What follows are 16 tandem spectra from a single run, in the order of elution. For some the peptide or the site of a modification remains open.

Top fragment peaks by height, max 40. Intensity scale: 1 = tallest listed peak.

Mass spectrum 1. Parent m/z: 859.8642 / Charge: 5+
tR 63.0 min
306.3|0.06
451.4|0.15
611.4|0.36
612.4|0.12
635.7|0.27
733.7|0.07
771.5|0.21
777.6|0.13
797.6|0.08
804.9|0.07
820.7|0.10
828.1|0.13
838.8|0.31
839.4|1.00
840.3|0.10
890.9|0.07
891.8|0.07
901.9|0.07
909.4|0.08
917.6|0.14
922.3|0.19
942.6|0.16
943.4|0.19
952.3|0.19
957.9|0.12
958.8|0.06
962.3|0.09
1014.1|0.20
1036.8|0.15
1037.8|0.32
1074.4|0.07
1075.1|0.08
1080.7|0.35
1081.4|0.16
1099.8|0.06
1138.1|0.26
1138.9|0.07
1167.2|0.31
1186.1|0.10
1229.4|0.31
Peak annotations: 451.4: y(1)+, 611.4: y(2)+, 306.3: y(2)++, 797.6: y(4)+, 890.9: y(14)++, 635.7: b(6)++, 733.7: b(8)++, 820.7: b(10)++, 942.6: b(12)++, 838.8: b(15)+++, 1080.7: b(22)+++, 612.4: y(2)+ isotope
Likeliest peptide: [TMTpro]-DTTQSK[TMTpro]PVSSPFPTK[TMTpro]PLEGQAEGDSGEC[Carbamidomethyl]K[TMTpro] isolated at M+1, 0.98

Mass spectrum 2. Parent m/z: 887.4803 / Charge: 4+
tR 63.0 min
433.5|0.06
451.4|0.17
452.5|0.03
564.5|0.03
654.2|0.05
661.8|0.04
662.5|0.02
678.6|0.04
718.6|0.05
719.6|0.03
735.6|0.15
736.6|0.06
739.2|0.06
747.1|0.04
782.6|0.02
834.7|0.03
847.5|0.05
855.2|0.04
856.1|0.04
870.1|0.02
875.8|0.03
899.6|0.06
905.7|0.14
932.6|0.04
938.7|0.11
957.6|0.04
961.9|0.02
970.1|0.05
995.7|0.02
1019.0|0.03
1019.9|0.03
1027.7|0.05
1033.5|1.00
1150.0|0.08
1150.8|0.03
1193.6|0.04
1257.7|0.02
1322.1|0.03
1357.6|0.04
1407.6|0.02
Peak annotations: 451.4: y(1)+, 564.5: y(2)+, 678.6: y(3)+, 735.6: y(4)+, 834.7: y(5)+, 905.7: y(6)+, 747.1: b(8)++, 855.2: b(10)++, 718.6: y(4)-NH3+, 452.5: y(1)+ isotope, 736.6: y(4)+ isotope
Likeliest peptide: [TMTpro]-QK[TMTpro]PM[Oxidation]NVGLSETQN[Deamidated]GGMSQEAVGNIK[TMTpro], 0.30 / [TMTpro]-QK[TMTpro]PMNVGLSETQ[Deamidated]NGGM[Oxidation]SQEAVGNIK[TMTpro], 0.15 / [TMTpro]-QK[TMTpro]PM[Oxidation]N[Deamidated]VGLSETQNGGMSQEAVGNIK[TMTpro], 0.15 / [TMTpro]-QK[TMTpro]PM[Oxidation]NVGLSETQ[Deamidated]NGGMSQEAVGNIK[TMTpro], 0.10
The fragments leave the site open.

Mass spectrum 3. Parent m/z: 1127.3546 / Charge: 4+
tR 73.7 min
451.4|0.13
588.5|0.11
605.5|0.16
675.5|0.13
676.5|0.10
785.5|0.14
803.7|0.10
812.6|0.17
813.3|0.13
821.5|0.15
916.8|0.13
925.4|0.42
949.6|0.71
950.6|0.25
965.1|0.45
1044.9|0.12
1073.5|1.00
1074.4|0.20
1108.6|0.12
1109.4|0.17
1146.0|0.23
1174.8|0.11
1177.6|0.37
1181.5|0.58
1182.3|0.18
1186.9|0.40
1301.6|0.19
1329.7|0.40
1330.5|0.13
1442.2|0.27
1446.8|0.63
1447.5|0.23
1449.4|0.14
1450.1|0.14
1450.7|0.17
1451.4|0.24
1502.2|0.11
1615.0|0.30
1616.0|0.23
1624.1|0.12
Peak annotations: 451.4: y(1)+, 588.5: y(2)+, 675.5: y(3)+, 803.7: y(4)+, 916.8: y(5)+, 1044.9: y(6)+, 1624.1: y(11)+, 812.6: y(11)++, 925.4: y(13)++, 1073.5: y(16)++, 1108.6: y(17)++, 1177.6: y(18)++, 1446.8: y(23)++, 965.1: y(23)+++, 1186.9: y(29)+++, 1301.6: y(32)+++, 605.5: b(3)+, 821.5: b(5)+, 949.6: b(6)+, 1174.8: b(8)+, 1615.0: b(12)+, 1181.5: b(19)++, 1329.7: b(22)++, 1442.2: b(24)++, 785.5: y(18)+++ or y(4)-H2O+, 950.6: b(6)+ isotope, 1616.0: b(12)+ isotope
Likeliest peptide: [TMTpro]-GQDSEQPQAQLQPEAQ[Deamidated]LHAPAQPQPQLQLQLQSHK[TMTpro], 0.35 / [TMTpro]-GQDSEQPQAQLQPEAQLHAPAQ[Deamidated]PQPQLQLQLQSHK[TMTpro], 0.15 / [TMTpro]-GQDSEQPQAQLQ[Deamidated]PEAQLHAPAQPQPQLQLQLQSHK[TMTpro], 0.10 / [TMTpro]-GQDSEQPQAQ[Deamidated]LQPEAQLHAPAQPQPQLQLQLQSHK[TMTpro], 0.10
The fragments leave the site open.

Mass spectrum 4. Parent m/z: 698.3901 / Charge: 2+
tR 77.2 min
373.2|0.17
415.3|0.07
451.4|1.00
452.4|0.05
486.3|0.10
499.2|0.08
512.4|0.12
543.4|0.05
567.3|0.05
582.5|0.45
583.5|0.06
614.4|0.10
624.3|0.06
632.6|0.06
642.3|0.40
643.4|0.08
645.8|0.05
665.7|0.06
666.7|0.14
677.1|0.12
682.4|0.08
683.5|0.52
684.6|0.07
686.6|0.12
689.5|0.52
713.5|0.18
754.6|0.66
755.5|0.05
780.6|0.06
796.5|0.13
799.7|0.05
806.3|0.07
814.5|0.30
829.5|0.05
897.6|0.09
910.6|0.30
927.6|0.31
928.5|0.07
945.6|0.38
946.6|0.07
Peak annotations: 451.4: y(1)+, 582.5: y(2)+, 683.5: y(3)+, 754.6: y(4)+, 910.6: y(6)+, 512.4: y(7)++, 373.2: b(3)+, 486.3: b(4)+, 543.4: b(5)+, 642.3: b(6)+, 713.5: b(7)+, 814.5: b(8)+, 945.6: b(9)+, 796.5: b(8)-H2O+, 927.6: b(9)-H2O+, 614.4: a(6)+, 689.5: prec-H2O++, 452.4: y(1)+ isotope, 583.5: y(2)+ isotope, 643.4: b(6)+ isotope, 684.6: y(3)+ isotope, 755.5: y(4)+ isotope, 946.6: b(9)+ isotope
Likeliest peptide: AWDIGVATMK[TMTpro], 0.99

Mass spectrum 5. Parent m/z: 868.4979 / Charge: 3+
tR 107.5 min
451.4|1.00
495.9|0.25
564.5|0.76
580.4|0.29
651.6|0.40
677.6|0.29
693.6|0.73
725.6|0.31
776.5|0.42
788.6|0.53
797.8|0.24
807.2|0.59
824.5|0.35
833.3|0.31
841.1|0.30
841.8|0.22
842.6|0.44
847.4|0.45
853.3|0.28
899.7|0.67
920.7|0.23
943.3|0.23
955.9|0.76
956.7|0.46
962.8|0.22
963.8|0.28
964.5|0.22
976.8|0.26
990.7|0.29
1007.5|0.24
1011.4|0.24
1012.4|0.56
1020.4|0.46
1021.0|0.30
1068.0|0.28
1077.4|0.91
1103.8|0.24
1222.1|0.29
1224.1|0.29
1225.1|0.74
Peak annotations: 451.4: y(1)+, 564.5: y(2)+, 651.6: y(3)+, 788.6: y(4)+, 807.2: y(11)++, 920.7: y(13)++, 990.7: b(6)+, 495.9: b(6)++, 1103.8: b(7)+, 976.8: b(14)++, 1020.4: b(15)++, 677.6: y(9)-H2O++, 1011.4: b(15)-H2O++, 1068.0: b(16)-H2O++
Likeliest peptide: [TMTpro]-DLETQVIQLNEQVHSLK[TMTpro] isolated at M+1, 0.20 / [TMTpro]-DLETQVIQLN[Deamidated]EQVHSLK[TMTpro], 0.10 / [TMTpro]-DLETQVIQLNEQ[Deamidated]VHSLK[TMTpro], 0.05

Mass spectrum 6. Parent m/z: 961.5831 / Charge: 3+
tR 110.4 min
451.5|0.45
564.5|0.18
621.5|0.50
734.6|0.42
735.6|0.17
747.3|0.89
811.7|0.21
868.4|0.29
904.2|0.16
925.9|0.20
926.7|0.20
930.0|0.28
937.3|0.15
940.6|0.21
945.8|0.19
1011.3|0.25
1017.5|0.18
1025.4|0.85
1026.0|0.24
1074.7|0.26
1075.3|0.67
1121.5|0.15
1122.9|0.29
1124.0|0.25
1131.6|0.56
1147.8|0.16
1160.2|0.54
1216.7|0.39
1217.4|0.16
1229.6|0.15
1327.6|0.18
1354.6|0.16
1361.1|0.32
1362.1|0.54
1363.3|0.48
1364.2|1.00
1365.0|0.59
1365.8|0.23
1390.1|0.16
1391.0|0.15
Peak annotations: 451.5: y(1)+, 564.5: y(2)+, 621.5: y(3)+, 734.6: y(4)+, 1147.8: y(8)+, 1390.1: y(10)+, 945.8: b(5)+, 747.3: b(7)++, 811.7: b(8)++, 868.4: b(9)++, 1025.4: b(12)++, 1074.7: b(13)++, 1131.6: b(14)++, 1160.2: b(15)++, 1216.7: b(16)++, 735.6: y(4)+ isotope, 1391.0: y(10)+ isotope
Likeliest peptide: [TMTpro]-LLREEK[TMTpro]DELGEQVLGLK[TMTpro] isolated at M+1, 0.98

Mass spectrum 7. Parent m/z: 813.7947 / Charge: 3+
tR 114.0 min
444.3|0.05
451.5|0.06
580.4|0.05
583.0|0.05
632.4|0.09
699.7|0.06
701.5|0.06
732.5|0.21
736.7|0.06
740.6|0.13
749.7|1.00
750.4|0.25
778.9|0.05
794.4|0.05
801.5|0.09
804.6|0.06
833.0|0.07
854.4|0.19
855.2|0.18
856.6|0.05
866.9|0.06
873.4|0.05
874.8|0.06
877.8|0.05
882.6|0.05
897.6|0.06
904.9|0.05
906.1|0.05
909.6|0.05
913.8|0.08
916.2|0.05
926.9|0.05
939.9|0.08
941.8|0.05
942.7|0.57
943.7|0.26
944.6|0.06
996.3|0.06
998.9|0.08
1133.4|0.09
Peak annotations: 444.3: y(4)+, 749.7: y(15)++, 854.4: y(17)++, 732.5: b(4)+, 942.7: b(6)+, 998.9: b(17)++, 1133.4: b(20)++, 740.6: y(15)-H2O++, 801.5: a(5)+, 943.7: b(6)+ isotope
Likeliest peptide: [TMTpro]-QLSVPIPGGSN[Deamidated]GDIQQVGVIR, 0.25 / [TMTpro]-QLSVPIPGGSNGDIQQ[Deamidated]VGVIR, 0.15 / [TMTpro]-QLSVPIPGGSNGDIQ[Deamidated]QVGVIR, 0.15
The fragments leave the site open.

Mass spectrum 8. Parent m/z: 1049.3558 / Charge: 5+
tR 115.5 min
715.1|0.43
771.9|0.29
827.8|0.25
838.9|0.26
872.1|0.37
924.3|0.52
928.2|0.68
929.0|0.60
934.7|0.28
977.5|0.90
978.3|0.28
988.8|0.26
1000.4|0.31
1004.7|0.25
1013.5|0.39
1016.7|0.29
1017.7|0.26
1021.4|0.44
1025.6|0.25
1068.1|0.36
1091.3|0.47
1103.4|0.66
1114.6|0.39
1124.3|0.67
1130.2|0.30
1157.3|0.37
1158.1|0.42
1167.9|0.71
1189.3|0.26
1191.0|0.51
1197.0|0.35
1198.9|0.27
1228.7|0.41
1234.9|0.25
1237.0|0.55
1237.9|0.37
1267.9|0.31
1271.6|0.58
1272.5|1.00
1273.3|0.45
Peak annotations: 1013.5: y(23)+++, 1189.3: b(16)++, 934.7: b(20)+++, 1068.1: b(24)+++, 1130.2: b(26)+++, 1167.9: b(27)+++
Likeliest peptide: [TMTpro]-EYTEGLTEAK[TMTpro]EDDDGDHSSLQSGQSVISLLSSEELK[TMTpro]K[TMTpro] isolated at M+1, 0.55 / [TMTpro]-EYTEGLTEAK[TMTpro]EDDDGDHSSLQ[Deamidated]SGQSVISLLSSEELK[TMTpro]K[TMTpro], 0.10 / [TMTpro]-EYTEGLTEAK[TMTpro]EDDDGDHSSLQSGQ[Deamidated]SVISLLSSEELK[TMTpro]K[TMTpro], 0.05

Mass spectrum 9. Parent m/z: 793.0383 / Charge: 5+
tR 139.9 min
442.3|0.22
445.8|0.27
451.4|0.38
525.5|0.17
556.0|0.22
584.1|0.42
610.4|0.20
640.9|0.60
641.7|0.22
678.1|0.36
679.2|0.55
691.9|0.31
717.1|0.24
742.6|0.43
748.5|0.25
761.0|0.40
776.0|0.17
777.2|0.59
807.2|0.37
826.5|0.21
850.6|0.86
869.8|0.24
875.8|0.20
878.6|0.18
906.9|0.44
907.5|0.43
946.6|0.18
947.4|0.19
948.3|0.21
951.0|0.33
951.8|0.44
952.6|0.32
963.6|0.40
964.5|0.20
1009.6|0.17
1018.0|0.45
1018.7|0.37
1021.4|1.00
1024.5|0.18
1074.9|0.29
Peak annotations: 451.4: y(1)+, 442.3: y(2)++, 556.0: y(4)++, 678.1: y(6)++, 742.6: y(7)++, 807.2: y(8)++, 875.8: y(9)++, 1074.9: y(13)++, 717.1: y(13)+++, 1024.5: y(21)+++, 445.8: b(5)++, 610.4: b(8)++, 691.9: b(9)++, 748.5: b(10)++, 777.2: b(11)++, 850.6: b(12)++, 906.9: b(13)++, 963.6: b(14)++, 1021.4: b(15)++, 826.5: b(19)+++, 869.8: b(20)+++, 951.0: b(22)+++
Likeliest peptide: [TMTpro]-GRQEDAEEYLGFILN[Deamidated]GLHEEMLNLK[TMTpro]K[TMTpro] isolated at M+1, 0.90

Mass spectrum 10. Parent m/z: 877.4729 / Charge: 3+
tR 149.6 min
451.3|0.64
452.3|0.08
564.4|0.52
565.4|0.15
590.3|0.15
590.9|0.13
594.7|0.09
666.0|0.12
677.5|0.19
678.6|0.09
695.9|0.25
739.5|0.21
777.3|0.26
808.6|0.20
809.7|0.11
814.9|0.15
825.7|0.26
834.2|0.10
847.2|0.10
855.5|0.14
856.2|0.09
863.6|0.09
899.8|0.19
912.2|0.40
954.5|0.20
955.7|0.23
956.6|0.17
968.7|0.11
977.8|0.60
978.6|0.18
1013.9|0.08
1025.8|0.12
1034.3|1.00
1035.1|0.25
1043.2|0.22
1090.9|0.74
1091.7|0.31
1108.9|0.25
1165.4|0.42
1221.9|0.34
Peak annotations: 954.5: y(8)+, 590.3: y(11)++, 666.0: y(12)++
Likeliest peptide: [TMTpro]-GTVLLADNVIC[Trioxidation]PGAPDFLAHVR, 0.35 / [TMTpro]-PMLSTVGSFLQDLQNEDK[TMTpro], 0.20
More than one peptide fits the precursor and some of the fragments.

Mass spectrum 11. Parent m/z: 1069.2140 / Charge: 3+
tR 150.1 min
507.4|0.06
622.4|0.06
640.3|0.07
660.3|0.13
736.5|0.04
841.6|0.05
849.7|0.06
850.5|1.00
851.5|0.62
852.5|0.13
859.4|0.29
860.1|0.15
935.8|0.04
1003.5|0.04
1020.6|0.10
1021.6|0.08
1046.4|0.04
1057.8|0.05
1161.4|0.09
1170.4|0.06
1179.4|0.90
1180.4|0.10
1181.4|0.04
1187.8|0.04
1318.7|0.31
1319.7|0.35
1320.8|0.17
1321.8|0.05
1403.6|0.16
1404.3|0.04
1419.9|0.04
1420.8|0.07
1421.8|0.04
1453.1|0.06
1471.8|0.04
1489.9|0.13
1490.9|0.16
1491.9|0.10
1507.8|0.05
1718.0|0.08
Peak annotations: 1318.7: y(11)+, 660.3: y(11)++, 1419.9: y(12)+, 859.4: y(15)++, 1046.4: y(19)++, 507.4: b(2)+, 1489.9: b(12)+, 841.6: b(14)-H2O++, 850.5: b(5)+ or b(14)++
Likeliest peptide: [TMTpro]-SDPFVPPAASSEPLSTPWNELNYVGGR[Methyl], 0.20 / [TMTpro]-SDPFVPPAASSEPLSTPWNE[Methyl]LNYVGGR, 0.10
The fragments leave the site open.

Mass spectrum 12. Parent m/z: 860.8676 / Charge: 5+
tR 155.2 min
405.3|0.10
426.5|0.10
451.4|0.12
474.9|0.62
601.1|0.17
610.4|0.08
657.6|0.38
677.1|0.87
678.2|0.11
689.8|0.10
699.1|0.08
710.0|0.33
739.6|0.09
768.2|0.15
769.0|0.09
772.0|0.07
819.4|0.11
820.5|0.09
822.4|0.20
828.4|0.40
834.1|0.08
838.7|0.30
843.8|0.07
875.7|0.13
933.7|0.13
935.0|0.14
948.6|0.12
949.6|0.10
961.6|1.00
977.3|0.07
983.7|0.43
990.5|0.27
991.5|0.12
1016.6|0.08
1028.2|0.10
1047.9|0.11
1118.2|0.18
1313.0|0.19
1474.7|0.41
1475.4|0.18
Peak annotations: 657.6: y(7)+, 426.5: y(9)++, 948.6: y(10)+, 474.9: y(10)++, 677.1: y(14)++, 838.7: y(17)++, 772.0: y(24)+++, 961.6: y(29)+++, 990.5: y(30)+++, 1028.2: y(31)+++, 710.0: b(11)++, 1313.0: b(23)++, 1474.7: b(26)++
Likeliest peptide: [TMTpro]-LEVSVDGLTLSPDPEERPGAEGAPLLPPPLPPPSPPGSGR isolated at M+1, 0.80

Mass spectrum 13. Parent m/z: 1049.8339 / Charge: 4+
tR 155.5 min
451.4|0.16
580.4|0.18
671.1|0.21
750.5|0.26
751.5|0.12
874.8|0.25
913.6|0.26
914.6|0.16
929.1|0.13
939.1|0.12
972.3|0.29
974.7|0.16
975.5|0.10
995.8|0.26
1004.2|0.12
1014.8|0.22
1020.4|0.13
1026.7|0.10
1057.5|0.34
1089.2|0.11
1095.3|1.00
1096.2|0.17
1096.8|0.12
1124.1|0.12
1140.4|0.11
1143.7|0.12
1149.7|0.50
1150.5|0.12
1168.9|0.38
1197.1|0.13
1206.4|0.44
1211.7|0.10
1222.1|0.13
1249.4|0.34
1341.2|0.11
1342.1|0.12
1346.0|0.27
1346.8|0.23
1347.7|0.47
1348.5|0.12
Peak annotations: 451.4: y(1)+, 580.4: y(2)+, 750.5: y(4)+, 913.6: y(5)+, 1026.7: y(6)+, 1211.7: y(8)+, 671.1: b(6)++, 874.8: b(14)+++, 995.8: b(17)+++, 1014.8: b(18)+++, 1057.5: b(19)+++, 1095.3: b(20)+++, 1149.7: b(21)+++, 1206.4: b(23)+++, 1249.4: b(24)+++, 1346.0: y(18)-H2O++, 751.5: y(4)+ isotope, 914.6: y(5)+ isotope
Likeliest peptide: [TMTpro]-LDIFK[TMTpro]DFQEETVK[TMTpro]DYEAGQLYGLEK[TMTpro] isolated at M+1, 0.80 / [TMTpro]-LDIFK[TMTpro]DFQ[Deamidated]EETVK[TMTpro]DYEAGQLYGLEK[TMTpro], 0.05
The extra dalton could be deamidation or an isotope peak.

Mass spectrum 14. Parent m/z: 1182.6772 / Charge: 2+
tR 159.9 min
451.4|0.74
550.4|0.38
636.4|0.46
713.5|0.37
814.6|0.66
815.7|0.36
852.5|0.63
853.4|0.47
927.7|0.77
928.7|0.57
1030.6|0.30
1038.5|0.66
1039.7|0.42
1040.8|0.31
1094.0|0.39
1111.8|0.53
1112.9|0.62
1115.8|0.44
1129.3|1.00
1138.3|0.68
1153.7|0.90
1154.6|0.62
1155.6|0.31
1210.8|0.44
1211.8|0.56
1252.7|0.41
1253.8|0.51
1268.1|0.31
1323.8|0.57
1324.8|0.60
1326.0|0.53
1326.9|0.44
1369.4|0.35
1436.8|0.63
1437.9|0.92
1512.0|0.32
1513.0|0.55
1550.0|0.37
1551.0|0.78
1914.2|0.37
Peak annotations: 451.4: y(1)+, 550.4: y(2)+, 713.5: y(3)+, 814.6: y(4)+, 927.7: y(5)+, 1040.8: y(6)+, 1111.8: y(7)+, 1210.8: y(8)+, 1512.0: y(11)+, 636.4: b(3)+, 852.5: b(5)+, 1038.5: b(7)+, 1153.7: b(8)+, 1252.7: b(9)+, 1323.8: b(10)+, 1436.8: b(11)+, 1550.0: b(12)+, 815.7: y(4)+ isotope, 928.7: y(5)+ isotope, 1154.6: b(8)+ isotope
Likeliest peptide: [TMTpro]-IAFTDADDVAILTYVK[TMTpro] isolated at M+1, 0.99

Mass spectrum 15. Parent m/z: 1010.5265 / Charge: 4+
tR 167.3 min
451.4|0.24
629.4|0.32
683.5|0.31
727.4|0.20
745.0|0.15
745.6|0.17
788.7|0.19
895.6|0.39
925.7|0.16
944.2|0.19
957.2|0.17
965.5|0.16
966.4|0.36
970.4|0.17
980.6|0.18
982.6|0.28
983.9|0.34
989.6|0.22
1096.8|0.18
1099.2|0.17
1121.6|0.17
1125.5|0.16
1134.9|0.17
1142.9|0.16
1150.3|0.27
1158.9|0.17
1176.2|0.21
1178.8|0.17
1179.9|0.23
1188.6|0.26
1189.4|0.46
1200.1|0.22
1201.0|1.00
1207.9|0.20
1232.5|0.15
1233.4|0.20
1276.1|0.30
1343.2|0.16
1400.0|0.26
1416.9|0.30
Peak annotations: 727.4: y(7)+, 970.4: y(20)++, 1188.6: y(24)++, 1232.5: y(25)++, 1276.1: y(26)++, 683.5: b(4)+, 982.6: b(7)+, 1207.9: b(9)+, 745.0: b(12)++, 1200.1: b(21)++, 895.6: b(6)+ or y(9)+
Likeliest peptide: [TMTpro]-APPLPDSPQPLASSPGPWGLEALAGGDLM[Oxidation]PAPADPTAR isolated at M+1, 0.50 / [TMTpro]-APPLPDSPQPLASSP[Oxidation]GPWGLEALAGGDLMPAPADPTAR isolated at M+1, 0.10
The fragments leave the site open.

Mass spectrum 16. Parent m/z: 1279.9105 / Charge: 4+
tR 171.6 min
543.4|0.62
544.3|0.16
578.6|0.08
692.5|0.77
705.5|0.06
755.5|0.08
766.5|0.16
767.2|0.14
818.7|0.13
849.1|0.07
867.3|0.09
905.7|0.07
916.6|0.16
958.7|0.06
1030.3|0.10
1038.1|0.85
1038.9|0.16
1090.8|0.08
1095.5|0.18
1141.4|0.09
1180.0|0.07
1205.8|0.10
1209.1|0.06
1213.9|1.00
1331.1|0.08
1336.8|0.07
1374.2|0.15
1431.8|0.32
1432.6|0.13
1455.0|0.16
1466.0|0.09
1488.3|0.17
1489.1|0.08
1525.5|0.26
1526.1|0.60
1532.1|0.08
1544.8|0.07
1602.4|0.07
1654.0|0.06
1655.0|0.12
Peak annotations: 543.4: y(5)+, 755.5: y(7)+, 867.3: y(10)++, 1038.1: y(13)++, 1095.5: y(14)++, 1374.2: y(19)++, 916.6: y(19)+++, 1544.8: y(22)++, 1030.3: y(22)+++, 1141.4: y(25)+++, 705.5: b(3)+, 818.7: b(4)+, 905.7: b(5)+, 1090.8: b(7)+, 1205.8: b(8)+, 1336.8: b(9)+, 1466.0: b(10)+, 1525.5: b(32)+++, 958.7: b(6)-H2O+, 544.3: y(5)+ isotope
Likeliest peptide: [TMTpro]-LWTLSANDMEDDSMDLIDSDELLDPEDLK[TMTpro]K[TMTpro]PDPASLR isolated at M+1, 0.35 / [TMTpro]-LWTLSANDMEDDSMDLIDSDELLDPEDLK[TMTpro]K[TMTpro]PDPASLR[Deamidated], 0.30
The extra dalton could be deamidation or an isotope peak.

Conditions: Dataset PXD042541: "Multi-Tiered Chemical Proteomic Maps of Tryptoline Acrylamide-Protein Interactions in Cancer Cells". organism=Homo sapiens. The study maps protein targets of stereochemically defined, alkyne-tagged tryptoline acrylamide electrophiles (stereoprobes) in human cancer cells. It combines protein-directed and cysteine-directed activity-based protein profiling of compound-treated cells. Each run appears to combine several compound treatments in one multiplexed sample. Recorded for this sample: strain: Ramos; material: cells. The protease here was trypsin. Precursors were fragmented using CID. Fragments were measured at unit resolution, so match them within 0.5 m/z.